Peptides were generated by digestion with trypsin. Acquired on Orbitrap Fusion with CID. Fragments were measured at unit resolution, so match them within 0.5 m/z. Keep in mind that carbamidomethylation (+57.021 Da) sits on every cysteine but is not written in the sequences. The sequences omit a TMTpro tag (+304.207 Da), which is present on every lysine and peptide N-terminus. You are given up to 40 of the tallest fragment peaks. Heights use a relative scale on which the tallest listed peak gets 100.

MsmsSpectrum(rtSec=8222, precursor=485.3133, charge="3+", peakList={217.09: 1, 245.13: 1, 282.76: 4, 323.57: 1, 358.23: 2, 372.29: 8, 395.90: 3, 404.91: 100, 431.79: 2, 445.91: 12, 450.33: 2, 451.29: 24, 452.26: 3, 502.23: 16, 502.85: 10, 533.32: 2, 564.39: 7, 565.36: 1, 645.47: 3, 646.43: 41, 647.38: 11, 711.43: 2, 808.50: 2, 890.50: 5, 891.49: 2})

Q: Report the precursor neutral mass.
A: With 1.00728 as the proton mass, (m/z − 1.00728) × 3 = 1452.918 Da.

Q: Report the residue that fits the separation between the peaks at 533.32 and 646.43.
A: The observed gap, 113.11, agrees with the residue mass of leucine or isoleucine (L/I), 113.08.

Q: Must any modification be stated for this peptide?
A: No, there is none to report.

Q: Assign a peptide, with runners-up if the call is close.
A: EVIPFLK, 0.98

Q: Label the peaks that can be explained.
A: [(451.29, "y1"), (564.39, "y2"), (282.76, "y2++"), (711.43, "y3"), (808.50, "y4"), (404.91, "y4++"), (533.32, "b2"), (646.43, "b3"), (372.29, "b4++"), (890.50, "b5"), (445.91, "b5++"), (502.23, "b6++"), (395.90, "y4-H2O++"), (452.26, "y1 isotope"), (565.36, "y2 isotope"), (647.38, "b3 isotope"), (891.49, "b5 isotope")]